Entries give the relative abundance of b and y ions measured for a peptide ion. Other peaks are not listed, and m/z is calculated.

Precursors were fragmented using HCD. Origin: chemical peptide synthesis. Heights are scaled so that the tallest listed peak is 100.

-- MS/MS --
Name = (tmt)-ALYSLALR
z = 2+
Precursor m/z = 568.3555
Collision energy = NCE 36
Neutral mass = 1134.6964
175.119 ... 100 = y_1
288.203 ... 6 = y_2
301.207 ... 41 = b_1
359.240 ... 3 = y_3
414.291 ... 26 = b_2
472.324 ... 3 = y_4
577.355 ... 28 = b_3
664.387 ... 60 = b_4
722.420 ... 24 = y_6
777.471 ... 59 = b_5
835.504 ... 29 = y_7
848.508 ... 91 = b_6
961.592 ... 17 = b_7

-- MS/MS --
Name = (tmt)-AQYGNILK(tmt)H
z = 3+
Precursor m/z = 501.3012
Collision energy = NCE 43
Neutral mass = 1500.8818
156.077 ... 66 = y_1
257.171 ... 5 = y_2 2+
301.207 ... 31 = b_1
313.713 ... 3 = y_3 2+
429.266 ... 100 = b_2
513.335 ... 45 = y_2
592.329 ... 32 = b_3
626.419 ... 19 = y_3
649.351 ... 56 = b_4
739.503 ... 2 = y_4
763.394 ... 95 = b_5
876.478 ... 13 = b_6
989.562 ... 4 = b_7

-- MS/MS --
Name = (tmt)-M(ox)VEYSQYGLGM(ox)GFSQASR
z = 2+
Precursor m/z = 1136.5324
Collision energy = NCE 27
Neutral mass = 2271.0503
175.119 ... 59 = y_1
262.151 ... 27 = y_2
333.188 ... 28 = y_3
377.206 ... 100 = b_1
461.247 ... 18 = y_4
476.274 ... 52 = b_2
548.279 ... 31 = y_5
605.317 ... 88 = b_3
695.347 ... 9 = y_6
752.369 ... 41 = y_7
768.380 ... 59 = b_4
855.412 ... 34 = b_5
899.404 ... 14 = y_8
956.425 ... 51 = y_9
983.471 ... 43 = b_6
1069.510 ... 31 = y_10
1126.531 ... 69 = y_11
1146.534 ... 46 = b_7
1203.555 ... 15 = b_8
1289.594 ... 32 = y_12
1316.639 ... 31 = b_9
1373.661 ... 7 = b_10
1417.653 ... 16 = y_13
1504.685 ... 25 = y_14
1667.748 ... 15 = y_15
1796.791 ... 8 = y_16

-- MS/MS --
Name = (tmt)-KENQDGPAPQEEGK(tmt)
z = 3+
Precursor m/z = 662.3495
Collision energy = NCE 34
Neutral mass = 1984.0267
376.276 ... 12 = y_1
410.224 ... 4 = y_5 2+
433.297 ... 29 = y_2
451.232 ... 9 = b_6 2+
458.750 ... 100 = y_6 2+
487.308 ... 11 = b_2
499.759 ... 7 = b_7 2+
535.277 ... 10 = b_8 2+
542.795 ... 10 = y_8 2+
562.340 ... 30 = y_3
571.306 ... 3 = y_9 2+
601.351 ... 6 = b_3
691.382 ... 45 = y_4
729.409 ... 10 = b_4
819.441 ... 10 = y_5
844.436 ... 22 = b_5
901.458 ... 22 = b_6
916.494 ... 80 = y_6
987.531 ... 5 = y_7
1069.548 ... 34 = b_8

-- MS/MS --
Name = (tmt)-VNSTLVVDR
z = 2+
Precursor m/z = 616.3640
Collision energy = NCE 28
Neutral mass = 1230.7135
175.119 ... 100 = y_1
290.146 ... 3 = y_2
329.239 ... 21 = b_1
389.214 ... 3 = y_3
443.282 ... 4 = b_2
488.283 ... 4 = y_4
530.314 ... 2 = b_3
601.367 ... 7 = y_5
631.361 ... 11 = b_4
744.445 ... 20 = b_5
789.446 ... 5 = y_7
843.514 ... 29 = b_6
903.489 ... 24 = y_8
942.582 ... 12 = b_7
1057.609 ... 63 = b_8

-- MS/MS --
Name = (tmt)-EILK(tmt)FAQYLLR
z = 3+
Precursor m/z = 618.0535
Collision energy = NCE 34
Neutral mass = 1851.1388
175.119 ... 70 = y_1
288.203 ... 5 = y_2
359.213 ... 25 = b_1
401.287 ... 3 = y_3
471.823 ... 35 = b_4 2+
472.297 ... 15 = b_2
545.357 ... 24 = b_5 2+
564.350 ... 7 = y_4
580.876 ... 33 = b_6 2+
585.381 ... 9 = b_3
634.390 ... 12 = y_8 2+
644.905 ... 100 = b_7 2+
690.932 ... 20 = y_9 2+
692.409 ... 8 = y_5
726.437 ... 100 = b_8 2+
747.474 ... 34 = y_10 2+
763.446 ... 13 = y_6
782.979 ... 70 = b_9 2+
839.521 ... 35 = b_10 2+
910.515 ... 19 = y_7
1160.744 ... 2 = b_6
1288.803 ... 1 = b_7
1380.856 ... 1 = y_9

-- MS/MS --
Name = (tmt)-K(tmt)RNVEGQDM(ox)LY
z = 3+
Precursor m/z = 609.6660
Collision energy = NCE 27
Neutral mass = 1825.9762
182.081 ... 23 = y_1
295.165 ... 12 = y_2
442.201 ... 2 = y_3
543.345 ... 8 = b_5 2+
571.856 ... 2 = b_6 2+
635.885 ... 9 = b_7 2+
693.399 ... 64 = b_8 2+
766.916 ... 100 = b_9 2+
823.458 ... 41 = b_10 2+

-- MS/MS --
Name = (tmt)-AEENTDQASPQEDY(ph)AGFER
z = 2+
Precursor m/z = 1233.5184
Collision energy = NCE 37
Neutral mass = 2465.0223
175.119 ... 42 = y_1
301.207 ... 37 = b_1
304.162 ... 8 = y_2
430.250 ... 44 = b_2
451.230 ... 8 = y_3
508.251 ... 14 = y_4
559.292 ... 37 = b_3
579.289 ... 14 = y_5
673.335 ... 27 = b_4
774.383 ... 14 = b_5
822.318 ... 57 = y_6
889.410 ... 100 = b_6
937.345 ... 14 = y_7
1017.469 ... 37 = b_7
1088.506 ... 43 = b_8
1175.538 ... 51 = b_9
1291.499 ... 31 = y_10
1378.531 ... 11 = y_11
1400.649 ... 3 = b_11
1449.568 ... 8 = y_12
1644.719 ... 7 = b_13

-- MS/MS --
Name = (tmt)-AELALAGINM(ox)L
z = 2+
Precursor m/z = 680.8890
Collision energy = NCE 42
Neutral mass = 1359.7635
279.137 ... 11 = y_2
301.207 ... 11 = b_1
393.180 ... 4 = y_3
430.250 ... 37 = b_2
543.334 ... 43 = b_3
614.371 ... 100 = b_4
727.455 ... 47 = b_5
798.492 ... 25 = b_6
855.514 ... 43 = b_7
968.598 ... 2 = b_8

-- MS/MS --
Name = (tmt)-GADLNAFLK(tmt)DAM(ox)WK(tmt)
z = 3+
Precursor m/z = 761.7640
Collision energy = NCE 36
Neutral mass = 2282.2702
120.081 ... 5 = immonium F
287.192 ... 7 = b_1
358.229 ... 7 = b_2
376.276 ... 24 = y_1
473.256 ... 57 = b_3
562.355 ... 20 = y_2
586.340 ... 11 = b_4
626.860 ... 3 = y_6 2+
683.402 ... 3 = y_7 2+
694.919 ... 21 = b_9 2+
700.383 ... 19 = b_5
709.390 ... 4 = y_3
752.432 ... 63 = b_10 2+
756.936 ... 2 = y_8 2+
771.420 ... 21 = b_6
780.428 ... 10 = y_4
787.951 ... 17 = b_11 2+
792.455 ... 2 = y_9 2+
849.476 ... 1 = y_10 2+
861.468 ... 4 = b_12 2+
906.018 ... 5 = y_11 2+
918.488 ... 18 = b_7
954.508 ... 4 = b_13 2+
963.532 ... 2 = y_12 2+
1031.572 ... 100 = b_8
1252.712 ... 2 = y_6
1365.797 ... 2 = y_7
1503.857 ... 3 = b_10
1908.009 ... 5 = b_13

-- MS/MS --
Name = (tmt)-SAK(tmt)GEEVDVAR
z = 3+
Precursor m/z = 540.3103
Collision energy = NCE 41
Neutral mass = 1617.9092
175.119 ... 39 = y_1
246.156 ... 2 = y_2
317.202 ... 7 = b_1
345.224 ... 47 = y_3
373.252 ... 5 = b_3 2+
388.239 ... 2 = b_2
460.251 ... 2 = y_4
466.284 ... 13 = b_5 2+
530.806 ... 24 = b_6 2+
559.320 ... 10 = y_5
580.340 ... 10 = b_7 2+
616.346 ... 3 = y_9 2+
637.853 ... 100 = b_8 2+
651.864 ... 5 = y_10 2+
687.387 ... 6 = b_9 2+
688.362 ... 5 = y_6
722.906 ... 8 = b_10 2+
874.427 ... 6 = y_8

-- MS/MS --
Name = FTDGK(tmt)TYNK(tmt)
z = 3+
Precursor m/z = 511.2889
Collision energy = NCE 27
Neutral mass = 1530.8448
249.123 ... 26 = b_2
376.276 ... 26 = y_1
389.718 ... 9 = b_5 2+
490.319 ... 86 = y_2
521.774 ... 11 = b_7 2+
584.858 ... 32 = y_6 2+
642.372 ... 100 = y_7 2+
653.382 ... 31 = y_3
692.895 ... 27 = y_8 2+
754.430 ... 25 = y_4
778.430 ... 8 = b_5

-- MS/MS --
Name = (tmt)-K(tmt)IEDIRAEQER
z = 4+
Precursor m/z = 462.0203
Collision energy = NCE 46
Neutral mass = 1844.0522
175.119 ... 61 = y_1
294.218 ... 9 = b_1 2+
301.167 ... 3 = y_7 3+
304.162 ... 4 = y_2
350.760 ... 6 = b_2 2+
394.704 ... 5 = y_6 2+
405.260 ... 1 = b_6 3+
415.281 ... 16 = b_3 2+
432.220 ... 15 = y_3
451.246 ... 100 = y_7 2+
471.954 ... 2 = b_8 3+
472.794 ... 51 = b_4 2+
508.760 ... 3 = y_8 2+
529.337 ... 2 = b_5 2+
561.263 ... 8 = y_4
573.281 ... 5 = y_9 2+
629.823 ... 3 = y_10 2+
632.300 ... 34 = y_5

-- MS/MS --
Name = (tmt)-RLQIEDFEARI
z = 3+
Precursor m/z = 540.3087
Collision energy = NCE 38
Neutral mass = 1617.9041
132.102 ... 5 = y_1
193.639 ... 6 = b_1 2+
250.181 ... 2 = b_2 2+
288.203 ... 1 = y_2
314.211 ... 10 = b_3 2+
318.179 ... 1 = y_5 2+
359.240 ... 33 = y_3
370.753 ... 3 = b_4 2+
386.271 ... 3 = b_1
435.274 ... 16 = b_5 2+
488.283 ... 8 = y_4
492.787 ... 100 = b_6 2+
499.355 ... 13 = b_2
566.322 ... 23 = b_7 2+
627.414 ... 2 = b_3
630.843 ... 73 = b_8 2+
635.351 ... 24 = y_5
666.361 ... 16 = b_9 2+
750.378 ... 17 = y_6
879.421 ... 18 = y_7
984.568 ... 3 = b_6
992.505 ... 4 = y_8